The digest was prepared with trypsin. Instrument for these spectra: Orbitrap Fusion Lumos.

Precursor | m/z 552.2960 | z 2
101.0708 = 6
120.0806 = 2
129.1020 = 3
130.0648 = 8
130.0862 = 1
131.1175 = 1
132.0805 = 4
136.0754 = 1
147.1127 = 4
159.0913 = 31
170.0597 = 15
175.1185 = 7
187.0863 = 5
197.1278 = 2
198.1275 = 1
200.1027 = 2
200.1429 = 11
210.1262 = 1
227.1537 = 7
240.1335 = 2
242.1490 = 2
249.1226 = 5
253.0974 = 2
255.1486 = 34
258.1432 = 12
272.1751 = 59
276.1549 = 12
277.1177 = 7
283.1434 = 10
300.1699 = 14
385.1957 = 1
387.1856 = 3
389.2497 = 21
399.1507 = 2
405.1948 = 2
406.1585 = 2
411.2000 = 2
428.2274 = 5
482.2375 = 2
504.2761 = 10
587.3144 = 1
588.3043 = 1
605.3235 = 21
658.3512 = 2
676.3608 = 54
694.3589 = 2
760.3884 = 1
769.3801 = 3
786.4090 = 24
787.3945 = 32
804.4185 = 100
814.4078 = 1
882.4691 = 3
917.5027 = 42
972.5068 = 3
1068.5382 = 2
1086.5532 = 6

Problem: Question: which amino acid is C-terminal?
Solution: R, that is, arginine.

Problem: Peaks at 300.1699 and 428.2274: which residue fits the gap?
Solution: The step is 128.0575; glutamine (Q) has residue mass 128.0586 and matches it.

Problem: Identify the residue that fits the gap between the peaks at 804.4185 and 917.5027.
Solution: That is a gap of 113.0842, so it matches leucine or isoleucine (L/I) (residue mass 113.0841).

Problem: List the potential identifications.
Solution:
1. WLQATDLTR - 99%

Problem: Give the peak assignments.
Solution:
ion	m/z
imm Q	101.07
imm W	159.09
y1	175.12
internal-QA	200.10
internal-LQ	242.15
a2	272.18
b2	300.17
y3	389.25
b3-NH3	411.20
b3	428.23
b4-NH3	482.24
y4	504.28
y5-H2O	587.31
y5	605.32
y6-H2O	658.35
y6	676.36
y7-H2O	786.41
y7-NH3	787.39
y7	804.42
y8	917.50

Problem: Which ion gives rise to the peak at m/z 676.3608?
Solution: The signal at m/z 676.3608 is annotated y6: the last 6 residues (ATDLTR), charge 1+.

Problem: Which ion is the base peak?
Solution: The annotation at m/z 804.4185 is y7, which stands for the last 7 residues (QATDLTR), charge 1+.